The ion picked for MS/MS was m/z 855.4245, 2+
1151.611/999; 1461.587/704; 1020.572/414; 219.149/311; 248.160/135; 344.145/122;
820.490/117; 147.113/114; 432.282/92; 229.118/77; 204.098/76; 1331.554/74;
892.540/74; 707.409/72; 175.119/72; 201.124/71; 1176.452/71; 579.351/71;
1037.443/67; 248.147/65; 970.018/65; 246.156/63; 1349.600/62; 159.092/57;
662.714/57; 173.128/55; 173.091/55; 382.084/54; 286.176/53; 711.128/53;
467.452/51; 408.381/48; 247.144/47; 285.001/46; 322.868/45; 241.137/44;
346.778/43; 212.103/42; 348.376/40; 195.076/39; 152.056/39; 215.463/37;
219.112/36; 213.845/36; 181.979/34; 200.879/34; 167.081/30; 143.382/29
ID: LDDSQMEALQFALTK - very strong
Mods: none
Chemical formula: C74H120N18O26S
Monoisotopic mass: 1708.8342 Da
Precursor mass error: +0.2 ppm
Intensity explained: 48%
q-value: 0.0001
Protein match: NFX1-type zinc finger-containing protein 1 (Znfx1, Q8R151)
Organism: Mus musculus
Measured neutral mass: 1708.834 Da
Stretches of unproven order: L1-D2, S4-Q5, E7-A8
Labelled peaks: 147.113 [y1]; 201.124 [a2]; 219.112 [int FA]; 229.118 [b2]; 248.160 [y2]; 286.176 [int ALT]; 344.145 [b3]; 432.282 [y4]; 579.351 [y5]; 707.409 [y6]; 820.490 [y7]; 1020.572 [y9]; 1151.611 [y10]; 1349.600 [b12]

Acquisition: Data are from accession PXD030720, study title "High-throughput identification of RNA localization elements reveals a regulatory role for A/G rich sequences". The sample was obtained from Mus musculus. Sample conditions: material: RNA pull-down eluate from differentiated neuronal cell lysate; extract: desthiobiotinylated RNA affinity purification. The peptides result from digestion with trypsin. The mass spectrometer was Q Exactive HF. These are deconvoluted peaks, so an ion of higher charge, the precursor included, can appear at its 1+ m/z.